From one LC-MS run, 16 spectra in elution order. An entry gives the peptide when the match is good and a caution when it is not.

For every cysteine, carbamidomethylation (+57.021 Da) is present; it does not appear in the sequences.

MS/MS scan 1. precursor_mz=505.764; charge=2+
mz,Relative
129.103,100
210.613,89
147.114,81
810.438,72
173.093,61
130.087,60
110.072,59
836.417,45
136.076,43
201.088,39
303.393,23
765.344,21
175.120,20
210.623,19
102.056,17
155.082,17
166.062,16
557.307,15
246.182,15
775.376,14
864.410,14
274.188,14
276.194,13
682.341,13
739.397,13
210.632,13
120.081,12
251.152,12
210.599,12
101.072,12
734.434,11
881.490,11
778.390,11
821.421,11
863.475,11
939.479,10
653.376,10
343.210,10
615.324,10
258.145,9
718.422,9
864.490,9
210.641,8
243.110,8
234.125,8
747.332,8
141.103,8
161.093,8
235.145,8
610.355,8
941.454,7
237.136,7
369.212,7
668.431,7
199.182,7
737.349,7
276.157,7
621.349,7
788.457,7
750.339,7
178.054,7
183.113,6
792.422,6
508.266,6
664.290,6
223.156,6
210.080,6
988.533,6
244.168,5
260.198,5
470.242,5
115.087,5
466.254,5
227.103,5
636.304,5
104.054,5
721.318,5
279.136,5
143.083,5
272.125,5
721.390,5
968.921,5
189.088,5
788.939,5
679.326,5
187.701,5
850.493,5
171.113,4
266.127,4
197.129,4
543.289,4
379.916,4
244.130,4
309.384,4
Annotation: imm Q 101.07, imm E 102.06, y(1)-18 129.10, y(1)-17 130.09, y(1) 147.11, a(2) 173.09, b(2) 201.09, a(3) 244.13, y(2) 246.18, b(3) 272.13, y(8)^2 470.24, b(6) 664.29, y(6)-18 721.39, a(7) 737.35, y(6) 739.40, b(7)-18 747.33, b(7) 765.34, y(7)-18 792.42, y(7) 810.44, a(8) 836.42, b(8) 864.41, y(8) 939.48
Peptide candidates:
  AEAEQITVK + a sodium ion in place of a proton (+21.982 Da) (site open) - 90%
Observed mass: 1009.513 Da

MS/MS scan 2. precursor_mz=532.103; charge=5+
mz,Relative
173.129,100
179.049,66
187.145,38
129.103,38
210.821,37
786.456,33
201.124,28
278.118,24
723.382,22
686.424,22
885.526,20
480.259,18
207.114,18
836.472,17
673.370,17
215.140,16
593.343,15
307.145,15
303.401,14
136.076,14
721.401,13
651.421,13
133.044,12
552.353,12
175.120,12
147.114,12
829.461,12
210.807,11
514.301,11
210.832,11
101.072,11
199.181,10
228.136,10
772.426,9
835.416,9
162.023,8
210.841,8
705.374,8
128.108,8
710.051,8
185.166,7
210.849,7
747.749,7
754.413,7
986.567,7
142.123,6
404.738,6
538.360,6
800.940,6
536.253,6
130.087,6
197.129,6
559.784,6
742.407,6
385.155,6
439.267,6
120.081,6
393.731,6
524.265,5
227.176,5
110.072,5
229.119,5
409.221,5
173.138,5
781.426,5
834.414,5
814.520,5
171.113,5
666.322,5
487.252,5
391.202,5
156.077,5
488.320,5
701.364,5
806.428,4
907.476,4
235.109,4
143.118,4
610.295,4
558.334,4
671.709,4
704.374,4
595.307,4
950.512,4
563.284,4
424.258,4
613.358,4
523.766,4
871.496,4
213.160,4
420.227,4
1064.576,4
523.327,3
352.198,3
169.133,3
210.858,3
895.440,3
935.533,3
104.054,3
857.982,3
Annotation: imm Q 101.07, a(2) 173.13, y(1) 175.12, b(2) 201.12, y(4) 488.32, y(11)-17^2 613.36, y(18)^3 671.71, y(6) 686.42, y(19)^3 710.05, y(20)^3 747.75, y(21)^3 781.43, y(14)^2 800.94, y(7) 814.52, y(9) 986.57, y(19)^2 1064.58
Peptide candidates:
  SIITLDGNKLTQEQKGDKPTTIVR via the M+1 peak - 90%
PTMs: none | Theoretical neutral mass: 2654.4603 Da | Observed mass: 2655.479 Da (M+1 peak)

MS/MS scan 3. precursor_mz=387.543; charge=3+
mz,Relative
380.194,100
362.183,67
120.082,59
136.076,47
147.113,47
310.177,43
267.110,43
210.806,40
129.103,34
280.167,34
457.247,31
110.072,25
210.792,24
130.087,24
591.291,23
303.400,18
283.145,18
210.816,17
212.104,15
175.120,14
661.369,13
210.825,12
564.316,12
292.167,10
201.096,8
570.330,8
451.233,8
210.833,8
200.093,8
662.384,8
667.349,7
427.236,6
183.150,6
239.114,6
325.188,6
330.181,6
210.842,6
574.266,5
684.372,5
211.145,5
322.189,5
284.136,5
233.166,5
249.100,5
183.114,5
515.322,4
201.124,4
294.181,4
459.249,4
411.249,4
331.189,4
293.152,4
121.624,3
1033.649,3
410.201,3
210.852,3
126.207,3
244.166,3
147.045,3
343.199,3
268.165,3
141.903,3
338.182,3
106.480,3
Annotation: imm H 110.07, imm F 120.08, y(1)-18 129.10, y(1)-17 130.09, imm Y 136.08, y(1) 147.11, internal IP-28 183.15, internal IP 211.15, internal PN 212.10, a(2) 239.11, b(2)-18 249.10, b(2) 267.11, y(2)-18 292.17, y(2)-17 293.15, y(2) 310.18, internal IPN 325.19, b(3)-18 362.18, b(3) 380.19, y(3) 457.25, y(4) 570.33, b(5)-17 574.27, b(5) 591.29, y(5)-17 667.35, y(5) 684.37
Peptide candidates:
  HEIPNLFYK - 99%
PTMs: none | Theoretical neutral mass: 1159.6026 Da | Observed mass: 1159.607 Da

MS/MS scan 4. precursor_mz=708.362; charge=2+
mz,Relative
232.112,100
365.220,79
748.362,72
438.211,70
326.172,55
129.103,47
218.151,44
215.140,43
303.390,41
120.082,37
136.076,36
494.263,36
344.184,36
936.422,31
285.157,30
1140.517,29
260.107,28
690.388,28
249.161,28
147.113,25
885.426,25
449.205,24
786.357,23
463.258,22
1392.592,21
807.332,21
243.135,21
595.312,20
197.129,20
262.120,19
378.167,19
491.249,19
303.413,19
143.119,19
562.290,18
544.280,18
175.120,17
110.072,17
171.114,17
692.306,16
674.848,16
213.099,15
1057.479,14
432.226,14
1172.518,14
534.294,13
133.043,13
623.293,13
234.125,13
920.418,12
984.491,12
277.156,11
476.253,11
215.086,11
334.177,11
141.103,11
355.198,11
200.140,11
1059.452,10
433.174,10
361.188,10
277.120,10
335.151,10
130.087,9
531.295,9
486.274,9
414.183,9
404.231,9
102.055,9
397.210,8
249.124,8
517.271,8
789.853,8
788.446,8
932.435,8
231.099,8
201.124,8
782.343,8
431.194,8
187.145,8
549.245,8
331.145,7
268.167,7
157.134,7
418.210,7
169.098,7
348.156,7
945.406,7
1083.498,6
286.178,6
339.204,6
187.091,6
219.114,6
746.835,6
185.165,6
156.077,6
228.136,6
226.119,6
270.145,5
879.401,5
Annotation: imm H 110.07, imm F 120.08, imm Y 136.08, a(2) 143.12, y(1) 156.08, b(2) 171.11, y(2) 213.10, b(3) 285.16, a(4) 404.23, b(4) 432.23, y(4) 438.21, b(5) 531.30, y(5)-17 549.25, y(6) 623.29, y(7) 786.36, y(8) 885.43, y(9) 984.49
Peptide candidates:
  GINFVVYGQPQGH - 99%
PTMs: none | Theoretical neutral mass: 1414.6993 Da | Observed mass: 1414.709 Da

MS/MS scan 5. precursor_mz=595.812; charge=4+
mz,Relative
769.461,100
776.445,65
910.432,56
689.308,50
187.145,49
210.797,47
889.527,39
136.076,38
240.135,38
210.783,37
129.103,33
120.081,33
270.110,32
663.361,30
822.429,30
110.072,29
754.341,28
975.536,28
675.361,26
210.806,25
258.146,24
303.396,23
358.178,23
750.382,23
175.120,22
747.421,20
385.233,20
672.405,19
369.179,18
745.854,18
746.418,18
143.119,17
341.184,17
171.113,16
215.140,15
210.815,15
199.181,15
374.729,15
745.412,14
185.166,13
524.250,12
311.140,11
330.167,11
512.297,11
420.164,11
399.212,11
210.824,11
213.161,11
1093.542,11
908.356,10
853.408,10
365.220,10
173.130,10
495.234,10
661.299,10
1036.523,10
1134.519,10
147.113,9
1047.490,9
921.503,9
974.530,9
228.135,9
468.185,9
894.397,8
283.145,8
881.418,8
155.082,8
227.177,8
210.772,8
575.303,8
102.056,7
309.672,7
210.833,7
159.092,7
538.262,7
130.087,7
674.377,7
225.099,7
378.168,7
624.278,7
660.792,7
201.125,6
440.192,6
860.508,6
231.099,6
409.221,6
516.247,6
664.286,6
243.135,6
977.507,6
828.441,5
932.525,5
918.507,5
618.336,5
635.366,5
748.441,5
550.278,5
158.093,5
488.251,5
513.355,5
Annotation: imm E 102.06, imm H 110.07, imm Y 136.08, a(2) 143.12, y(1)-17 158.09, b(2) 171.11, y(1) 175.12, b(3) 228.14, y(3) 409.22, y(9)^2 524.25, y(4) 538.26, b(6) 550.28, a(7) 635.37, y(12)^2 660.79, y(12)^2 M+1 661.30, b(7) 663.36, y(13)^2 689.31, y(14)^2 745.85, y(6) 754.34, b(8) 776.45, y(7) 853.41, b(9) 889.53, y(8) 910.43, y(9) 1047.49, y(10) 1134.52
Peptide candidates:
  GLGAHNLLIIGGESHGVSEEAYR via the M+1 peak - 99%
PTMs: none | Theoretical neutral mass: 2378.1979 Da | Observed mass: 2379.219 Da (M+1 peak)

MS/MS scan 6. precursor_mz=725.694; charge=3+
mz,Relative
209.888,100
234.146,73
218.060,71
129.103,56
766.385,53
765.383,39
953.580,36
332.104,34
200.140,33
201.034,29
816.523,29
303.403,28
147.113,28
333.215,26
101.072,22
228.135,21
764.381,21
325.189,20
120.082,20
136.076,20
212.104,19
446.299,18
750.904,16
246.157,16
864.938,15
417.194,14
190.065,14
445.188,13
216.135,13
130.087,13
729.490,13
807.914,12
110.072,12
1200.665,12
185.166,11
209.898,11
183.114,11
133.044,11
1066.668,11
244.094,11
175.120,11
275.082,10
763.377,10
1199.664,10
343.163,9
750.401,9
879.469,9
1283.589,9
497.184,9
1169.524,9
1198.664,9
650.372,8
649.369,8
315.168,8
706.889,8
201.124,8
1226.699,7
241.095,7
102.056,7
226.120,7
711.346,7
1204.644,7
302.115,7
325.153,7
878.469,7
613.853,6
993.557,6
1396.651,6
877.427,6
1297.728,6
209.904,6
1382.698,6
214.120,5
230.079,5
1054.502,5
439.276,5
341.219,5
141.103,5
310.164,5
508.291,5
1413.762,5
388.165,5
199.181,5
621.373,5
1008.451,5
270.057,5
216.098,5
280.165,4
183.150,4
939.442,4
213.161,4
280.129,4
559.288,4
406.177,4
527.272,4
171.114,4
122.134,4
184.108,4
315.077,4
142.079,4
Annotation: imm H 110.07, y(1)-18 129.10, y(1)-17 130.09, imm C(cam) 133.04, y(1) 147.11, a(2) 190.07, y(2)-18 216.14, b(2) 218.06, y(2) 234.15, b(3)-17 315.08, b(3) 332.10, y(3) 333.22, internal LND 343.16, internal CNL 388.17, a(4) 417.19, b(4) 445.19, y(4) 446.30, y(11)^2 613.85, y(12)^2 649.37, y(13)^2 706.89, y(7) 729.49, y(14)^2 750.40, y(14)^2 M+1 750.90, y(15)^2 807.91, y(8) 816.52, y(16)^2 864.94, y(9) 953.58, y(10) 1066.67, y(11) 1226.70, y(12) 1297.73
Peptide candidates:
  GCNLNDSDACLHSGLLLVSK via the M+2 peak - 99%
PTMs: only the fixed ones | Theoretical neutral mass: 2172.0303 Da | Observed mass: 2174.060 Da (M+2 peak)

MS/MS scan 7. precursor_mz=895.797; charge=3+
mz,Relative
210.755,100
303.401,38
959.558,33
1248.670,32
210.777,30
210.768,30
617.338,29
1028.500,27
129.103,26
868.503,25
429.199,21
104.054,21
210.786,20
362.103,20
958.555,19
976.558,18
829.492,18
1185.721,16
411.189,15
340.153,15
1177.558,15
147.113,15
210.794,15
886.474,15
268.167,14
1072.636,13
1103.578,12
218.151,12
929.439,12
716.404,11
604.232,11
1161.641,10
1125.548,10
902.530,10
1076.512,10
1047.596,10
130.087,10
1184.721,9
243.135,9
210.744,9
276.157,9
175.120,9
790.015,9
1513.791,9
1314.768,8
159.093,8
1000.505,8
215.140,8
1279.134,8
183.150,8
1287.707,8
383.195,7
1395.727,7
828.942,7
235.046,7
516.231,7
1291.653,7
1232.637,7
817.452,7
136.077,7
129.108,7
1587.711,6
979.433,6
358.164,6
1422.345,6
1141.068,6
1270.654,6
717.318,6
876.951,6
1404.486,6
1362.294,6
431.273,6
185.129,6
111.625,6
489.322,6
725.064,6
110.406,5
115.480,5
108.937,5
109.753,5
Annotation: y(1)-18 129.10, y(1)-17 130.09, y(1) 147.11, imm W 159.09, y(2) 218.15, y(15)^2 828.94, b(18)^2 876.95, b(9) 929.44, a(10) 1000.51, b(10) 1028.50, y(9) 1076.51, b(11) 1125.55, b(22)^2 1141.07, y(10) 1177.56
Peptide candidates:
  LDADREAASVPLGVLTSGQRDEWAK via the M+1 peak - 90%
PTMs: none | Theoretical neutral mass: 2683.3566 Da | Observed mass: 2684.369 Da (M+1 peak)

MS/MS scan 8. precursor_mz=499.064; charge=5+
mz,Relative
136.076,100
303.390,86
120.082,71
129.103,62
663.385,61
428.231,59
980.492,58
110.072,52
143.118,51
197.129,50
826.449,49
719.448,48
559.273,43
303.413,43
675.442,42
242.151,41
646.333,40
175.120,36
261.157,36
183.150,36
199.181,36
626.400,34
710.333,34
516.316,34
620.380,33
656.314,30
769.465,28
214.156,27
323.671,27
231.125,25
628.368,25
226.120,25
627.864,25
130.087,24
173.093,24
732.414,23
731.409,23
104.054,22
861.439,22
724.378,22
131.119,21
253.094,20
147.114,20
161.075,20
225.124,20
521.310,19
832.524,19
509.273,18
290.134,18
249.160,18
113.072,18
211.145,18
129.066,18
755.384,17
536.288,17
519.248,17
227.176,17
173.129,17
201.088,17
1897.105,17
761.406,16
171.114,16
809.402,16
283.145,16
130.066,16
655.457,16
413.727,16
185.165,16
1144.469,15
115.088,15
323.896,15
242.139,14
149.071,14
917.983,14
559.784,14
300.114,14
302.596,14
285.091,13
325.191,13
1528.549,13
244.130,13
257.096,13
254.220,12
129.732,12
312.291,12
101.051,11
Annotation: imm M 104.05, imm H 110.07, imm Y 136.08, y(1) 175.12, a(2) 214.16, b(2)-17 225.12, b(2) 242.15, internal PQV 325.19, b(3) 428.23, y(4) 519.25, b(4) 559.27, b(5) 656.31, y(6) 755.38, y(12)^2 761.41, y(14)^2 861.44, b(15)^2 917.98, y(8) 980.49
Peptide candidates:
  IQWMPIAEYLKHPQVHETNR via the M+1 peak - 99%
PTMs: none | Theoretical neutral mass: 2489.2638 Da | Observed mass: 2490.284 Da (M+1 peak)

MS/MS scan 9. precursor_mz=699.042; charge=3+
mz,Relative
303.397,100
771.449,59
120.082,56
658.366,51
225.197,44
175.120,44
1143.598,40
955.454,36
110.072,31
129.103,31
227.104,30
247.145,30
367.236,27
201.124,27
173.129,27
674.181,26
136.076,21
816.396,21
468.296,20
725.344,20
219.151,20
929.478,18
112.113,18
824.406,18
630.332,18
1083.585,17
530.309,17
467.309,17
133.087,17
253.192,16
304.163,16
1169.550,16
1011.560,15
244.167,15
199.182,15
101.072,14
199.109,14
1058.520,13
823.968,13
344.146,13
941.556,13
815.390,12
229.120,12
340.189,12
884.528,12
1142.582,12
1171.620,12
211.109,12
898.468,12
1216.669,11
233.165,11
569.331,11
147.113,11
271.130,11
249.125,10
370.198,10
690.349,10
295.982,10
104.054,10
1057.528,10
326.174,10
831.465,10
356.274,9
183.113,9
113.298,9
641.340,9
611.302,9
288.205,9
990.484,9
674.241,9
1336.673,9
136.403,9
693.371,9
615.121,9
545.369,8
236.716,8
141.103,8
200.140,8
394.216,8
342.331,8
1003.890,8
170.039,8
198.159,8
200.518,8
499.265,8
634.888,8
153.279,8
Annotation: imm Q 101.07, imm F 120.08, y(1) 175.12, a(2) 219.15, b(2) 247.15, y(2) 288.21, b(3) 394.22, y(4) 530.31, y(5)-17 641.34, y(5) 658.37, y(6) 771.45, y(7) 884.53, y(8) 941.56, y(11) 1216.67
Peptide candidates:
  VFFIAQGDSSTGIIQQNIR via the M+1 peak - 99%
PTMs: none | Theoretical neutral mass: 2093.0906 Da | Observed mass: 2094.104 Da (M+1 peak)

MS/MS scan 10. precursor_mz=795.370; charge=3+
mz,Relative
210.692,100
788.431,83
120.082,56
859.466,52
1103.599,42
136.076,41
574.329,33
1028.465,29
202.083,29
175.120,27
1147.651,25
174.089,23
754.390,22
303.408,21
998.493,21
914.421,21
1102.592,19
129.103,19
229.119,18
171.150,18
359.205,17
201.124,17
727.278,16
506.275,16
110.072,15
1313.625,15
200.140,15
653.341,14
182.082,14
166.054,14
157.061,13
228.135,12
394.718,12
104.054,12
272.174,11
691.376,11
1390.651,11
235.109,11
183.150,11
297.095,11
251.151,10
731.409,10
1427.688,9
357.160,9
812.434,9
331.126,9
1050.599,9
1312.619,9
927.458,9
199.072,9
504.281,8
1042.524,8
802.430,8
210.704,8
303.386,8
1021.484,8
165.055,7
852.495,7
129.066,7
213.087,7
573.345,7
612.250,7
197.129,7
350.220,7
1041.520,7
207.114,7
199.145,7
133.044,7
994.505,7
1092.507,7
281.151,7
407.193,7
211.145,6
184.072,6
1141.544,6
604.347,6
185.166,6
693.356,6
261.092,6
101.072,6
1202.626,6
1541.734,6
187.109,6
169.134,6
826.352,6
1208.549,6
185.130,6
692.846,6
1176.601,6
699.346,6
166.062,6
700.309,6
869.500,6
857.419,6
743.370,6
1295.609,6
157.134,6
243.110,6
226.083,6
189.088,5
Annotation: imm H 110.07, imm F 120.08, imm C(cam) 133.04, imm Y 136.08, a(2) 174.09, y(1) 175.12, b(2)-18 184.07, b(2) 202.08, internal GAV 228.14, internal GGGA 243.11, y(2) 272.17, y(3) 359.21, y(4) 506.28, y(5) 653.34, y(6) 754.39, b(9)-17 826.35, y(7) 914.42, y(8) 1028.47, y(9) 1141.54, y(11) 1312.62, y(11) M+1 1313.63
Peptide candidates:
  NSGGGAVYHDLGNLNCTFFSPR via the M+1 peak - 90%
  NSGGGAVYHDLGN(+0.98)LNCTFFSPR - 5%
Deamidation and a 13C precursor both add about 1 Da.
PTMs: only the fixed ones | Theoretical neutral mass: 2382.0811 Da | Observed mass: 2383.088 Da (M+1 peak)

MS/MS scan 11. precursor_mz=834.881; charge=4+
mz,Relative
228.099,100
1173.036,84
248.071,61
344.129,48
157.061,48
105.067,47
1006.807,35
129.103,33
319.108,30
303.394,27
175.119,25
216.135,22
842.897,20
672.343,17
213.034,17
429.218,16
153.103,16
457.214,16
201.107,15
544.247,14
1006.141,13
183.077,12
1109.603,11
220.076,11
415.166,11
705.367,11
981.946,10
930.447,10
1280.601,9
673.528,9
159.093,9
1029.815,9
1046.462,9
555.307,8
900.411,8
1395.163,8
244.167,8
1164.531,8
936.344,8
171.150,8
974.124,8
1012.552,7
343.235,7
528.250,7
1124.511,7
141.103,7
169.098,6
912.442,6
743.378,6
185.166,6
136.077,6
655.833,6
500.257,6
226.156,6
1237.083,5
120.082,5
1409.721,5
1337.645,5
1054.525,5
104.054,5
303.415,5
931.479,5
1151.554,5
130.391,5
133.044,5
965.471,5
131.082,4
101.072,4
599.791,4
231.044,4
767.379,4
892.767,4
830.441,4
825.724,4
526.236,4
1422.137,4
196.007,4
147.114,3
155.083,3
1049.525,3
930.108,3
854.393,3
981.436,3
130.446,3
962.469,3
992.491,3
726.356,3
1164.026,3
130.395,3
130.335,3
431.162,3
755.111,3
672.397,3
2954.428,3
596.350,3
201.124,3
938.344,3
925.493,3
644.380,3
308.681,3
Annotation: imm M 104.05, imm F 120.08, imm C(cam) 133.04, imm Y 136.08, y(1) 175.12, a(2) 220.08, b(2) 248.07, y(5)^2 308.68, b(3) 319.11, internal PMD 344.13, internal APMD 415.17, y(3)-17 429.22, internal PMDI 457.21, b(10)^2 544.25, y(11)^2 655.83, internal PMDISK 672.34, y(12)^2 705.37, y(14)^2 842.90, y(15)^2 900.41, y(24)^3 930.11, y(24)^3 M+1 930.45, y(8)-17 962.47, y(16)^2 981.95, y(26)^3 1006.14, y(27)^3 1029.82, y(17)^2 1046.46, y(19)^2 1124.51, y(20)-18^2 1164.03, y(20)-17^2 1164.53, y(20)^2 1173.04, y(21)^2 1237.08, y(22)^2 1280.60, y(12) 1409.72
Peptide candidates:
  SCAPMDISKPGVEYDCDVLSMSFEGIRDR via the M+2 peak - 99%
PTMs: only the fixed ones | Theoretical neutral mass: 3333.4774 Da | Observed mass: 3335.495 Da (M+2 peak)

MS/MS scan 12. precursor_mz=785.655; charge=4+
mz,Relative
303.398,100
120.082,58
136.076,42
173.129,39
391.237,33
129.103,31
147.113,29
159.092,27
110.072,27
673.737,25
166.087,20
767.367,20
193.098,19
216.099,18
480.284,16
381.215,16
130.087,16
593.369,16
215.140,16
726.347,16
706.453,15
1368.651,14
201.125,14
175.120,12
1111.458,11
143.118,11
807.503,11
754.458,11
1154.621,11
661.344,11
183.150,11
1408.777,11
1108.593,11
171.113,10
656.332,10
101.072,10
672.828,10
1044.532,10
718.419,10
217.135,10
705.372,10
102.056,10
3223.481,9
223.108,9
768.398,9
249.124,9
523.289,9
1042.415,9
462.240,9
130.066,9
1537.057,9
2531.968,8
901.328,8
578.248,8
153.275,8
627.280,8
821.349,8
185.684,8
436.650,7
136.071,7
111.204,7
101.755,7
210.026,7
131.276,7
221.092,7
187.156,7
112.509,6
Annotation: imm F 120.08, y(1)-18 129.10, y(1)-17 130.09, imm Y 136.08, y(1) 147.11, imm W 159.09, y(2)-17 201.13, y(3) 381.22, y(4) 480.28, y(5) 593.37, b(5) 627.28, y(6) 706.45, b(6) 726.35, y(7) 807.50, y(10) 1108.59
Peptide candidates:
  KGDYYVLNGSKFWITNGSDADTLIVYAK via the M+1 peak - 70%
  KGDYYVLN(+0.98)GSKFWITNGSDADTLIVYAK - 10%
  KGDYYVLNGSKFWITN(+0.98)GSDADTLIVYAK - 10%
Deamidation and a 13C precursor both add about 1 Da.
Observed mass: 3138.591 Da (M+1 peak)

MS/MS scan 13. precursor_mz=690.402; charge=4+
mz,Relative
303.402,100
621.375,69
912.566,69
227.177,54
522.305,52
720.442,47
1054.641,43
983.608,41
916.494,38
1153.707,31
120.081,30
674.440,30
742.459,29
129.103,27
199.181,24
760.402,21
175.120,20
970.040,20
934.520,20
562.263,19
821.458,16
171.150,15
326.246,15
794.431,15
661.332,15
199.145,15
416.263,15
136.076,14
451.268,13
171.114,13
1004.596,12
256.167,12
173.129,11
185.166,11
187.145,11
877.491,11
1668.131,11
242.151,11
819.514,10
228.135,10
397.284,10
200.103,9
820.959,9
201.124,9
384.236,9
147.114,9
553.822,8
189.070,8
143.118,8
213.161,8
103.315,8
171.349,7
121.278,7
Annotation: imm Y 136.08, y(1) 175.12, internal GLG 228.14, b(3) 384.24, y(3) 451.27, y(4) 522.31, y(5) 621.38, y(6) 720.44, b(7) 794.43, y(7) 819.51, b(15)^2 820.96, b(15)^2 M+1 821.46, b(16)^2 877.49, b(18)^2 934.52, b(19)^2 970.04, y(10) 1004.60
Peptide candidates:
  RQVPNAQLALQHNLGLGGAVVVALYR via the M+1 peak - 90%
PTMs: none | Theoretical neutral mass: 2756.5562 Da | Observed mass: 2757.579 Da (M+1 peak)

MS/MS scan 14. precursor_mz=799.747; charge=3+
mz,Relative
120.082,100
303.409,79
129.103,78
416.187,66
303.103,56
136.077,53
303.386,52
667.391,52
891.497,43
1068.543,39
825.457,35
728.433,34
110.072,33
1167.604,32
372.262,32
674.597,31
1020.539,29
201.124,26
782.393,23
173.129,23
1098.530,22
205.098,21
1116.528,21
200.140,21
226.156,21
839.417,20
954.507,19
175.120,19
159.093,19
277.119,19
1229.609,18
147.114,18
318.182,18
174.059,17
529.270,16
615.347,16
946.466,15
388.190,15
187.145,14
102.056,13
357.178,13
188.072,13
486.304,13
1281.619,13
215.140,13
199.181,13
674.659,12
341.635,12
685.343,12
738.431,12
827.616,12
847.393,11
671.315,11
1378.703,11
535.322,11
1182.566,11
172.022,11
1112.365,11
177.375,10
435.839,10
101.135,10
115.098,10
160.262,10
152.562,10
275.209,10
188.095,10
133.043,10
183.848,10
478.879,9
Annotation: imm E 102.06, imm F 120.08, y(1)-18 129.10, imm Y 136.08, y(1) 147.11, imm W 159.09, b(2) 200.14, y(2) 275.21, internal LEN 357.18, y(3) 372.26, y(4) 486.30, y(5) 615.35, y(6) 728.43, y(7) 891.50, y(8) 1020.54, b(10)-18 1098.53, b(10) 1116.53, y(9) 1167.60, b(11) 1229.61
Peptide candidates:
  AKGITWNEDTLFEYLENPKK via the M+1 peak - 99%
PTMs: none | Theoretical neutral mass: 2395.2060 Da | Observed mass: 2396.219 Da (M+1 peak)

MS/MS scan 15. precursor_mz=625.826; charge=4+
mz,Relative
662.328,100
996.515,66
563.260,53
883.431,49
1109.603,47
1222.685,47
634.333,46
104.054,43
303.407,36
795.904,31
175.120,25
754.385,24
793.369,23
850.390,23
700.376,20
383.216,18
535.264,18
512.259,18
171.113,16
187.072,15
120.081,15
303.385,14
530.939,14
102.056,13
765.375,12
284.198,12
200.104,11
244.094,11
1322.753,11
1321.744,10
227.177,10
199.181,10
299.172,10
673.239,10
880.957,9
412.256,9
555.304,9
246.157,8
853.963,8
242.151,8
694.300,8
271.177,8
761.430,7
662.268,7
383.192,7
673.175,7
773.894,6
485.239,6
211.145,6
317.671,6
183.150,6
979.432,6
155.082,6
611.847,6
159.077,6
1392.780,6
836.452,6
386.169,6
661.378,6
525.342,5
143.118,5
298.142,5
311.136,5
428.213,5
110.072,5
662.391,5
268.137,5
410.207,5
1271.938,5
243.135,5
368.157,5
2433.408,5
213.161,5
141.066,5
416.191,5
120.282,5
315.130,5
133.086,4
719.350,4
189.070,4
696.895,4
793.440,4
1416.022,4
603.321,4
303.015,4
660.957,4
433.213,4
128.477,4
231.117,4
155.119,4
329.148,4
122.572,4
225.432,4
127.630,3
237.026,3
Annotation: imm E 102.06, imm M 104.05, imm H 110.07, imm F 120.08, b(2)^2 122.57, internal AV-28 143.12, internal GE-28 159.08, internal AV 171.11, y(1) 175.12, internal GE 187.07, internal MG 189.07, internal LL-28 199.18, internal GAA 200.10, internal VL 213.16, internal LL 227.18, internal VM 231.12, internal AAV 242.15, internal LE 243.14, internal GEG 244.09, y(2) 246.16, internal AVL 284.20, internal GAAV 299.17, internal GEGA 315.13, internal EGAA 329.15, y(3) 383.22, b(4) 416.19, y(7)-18^2 433.21, y(4) 512.26, a(5) 535.26, y(9)^2 555.30, b(5) 563.26, y(10)^2 611.85, a(6) 634.33, y(11)^2 661.38, b(6) 662.33, y(12)^2 696.90, y(6) 754.39, a(7) 765.38, b(7) 793.37, b(8) 850.39, y(16)^2 853.96, y(7) 883.43, b(9) 979.43, y(8) 996.52, y(9) 1109.60, y(10) 1222.69, y(11) 1321.74, y(11) M+1 1322.75, y(12) 1392.78
Peptide candidates:
  SRDGFVMGEGAAVLLLEELEHAR via the M+1 peak - 99%
PTMs: none | Theoretical neutral mass: 2498.2588 Da | Observed mass: 2499.275 Da (M+1 peak)

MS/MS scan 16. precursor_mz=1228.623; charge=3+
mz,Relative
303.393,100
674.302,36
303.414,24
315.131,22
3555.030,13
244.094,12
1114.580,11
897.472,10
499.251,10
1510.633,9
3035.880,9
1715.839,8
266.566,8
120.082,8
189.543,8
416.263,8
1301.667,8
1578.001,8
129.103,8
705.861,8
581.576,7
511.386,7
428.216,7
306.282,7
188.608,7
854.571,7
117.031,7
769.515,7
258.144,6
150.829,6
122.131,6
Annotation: imm F 120.08, b(2) 244.09, b(3) 315.13, y(3) 416.26, b(4) 428.22, b(5) 499.25, b(9) 897.47, y(9) 1114.58
Peptide candidates:
  NEAIALVDAIAPTDFILN(+0.98)SPLGMSDGNVYQHLQR - 30%
  NEAIALVDAIAPTDFILNSPLGMSDGNVYQHLQR via the M+1 peak - 20%
Deamidation and a 13C precursor both add about 1 Da.
Observed mass: 3682.847 Da

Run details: In terms of species, the sample is from Drosophila melanogaster. Protease: trypsin. How were the ions fragmented? By HCD.